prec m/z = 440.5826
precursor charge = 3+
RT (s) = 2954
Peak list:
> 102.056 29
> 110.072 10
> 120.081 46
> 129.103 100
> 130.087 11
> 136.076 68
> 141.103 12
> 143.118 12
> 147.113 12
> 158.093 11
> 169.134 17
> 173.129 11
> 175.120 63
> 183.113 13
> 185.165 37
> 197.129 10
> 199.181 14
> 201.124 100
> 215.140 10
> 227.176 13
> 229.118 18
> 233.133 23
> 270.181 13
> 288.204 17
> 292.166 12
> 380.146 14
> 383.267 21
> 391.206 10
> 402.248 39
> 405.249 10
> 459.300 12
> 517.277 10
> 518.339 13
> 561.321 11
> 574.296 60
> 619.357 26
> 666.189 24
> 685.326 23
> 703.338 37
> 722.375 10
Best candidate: YKLLVEGDNLR
Confidence in the match: 0.99
Other contenders: none in contention
Mods: none
Calculated mass: 1318.7245 Da
Explained intensity: 39%
Cleavages seen: 9 of 10
Precursor neutral mass: 1318.726 Da
Fragment assignments:
175.120  y(1)
288.204  y(2)
402.248  y(3)
517.277  y(4)
574.296  y(5)
703.338  y(6)
292.166  b(2)
405.249  b(3)
518.339  b(4)
158.093  y(1)-NH3
685.326  y(6)-H2O
102.056  immonium E
136.076  immonium Y

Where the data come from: Sample species: Homo sapiens. The sample: material: colon tissue; method: LC-MS/MS, Q Exactive HF. Digested with trypsin. MS/MS fragmentation: HCD.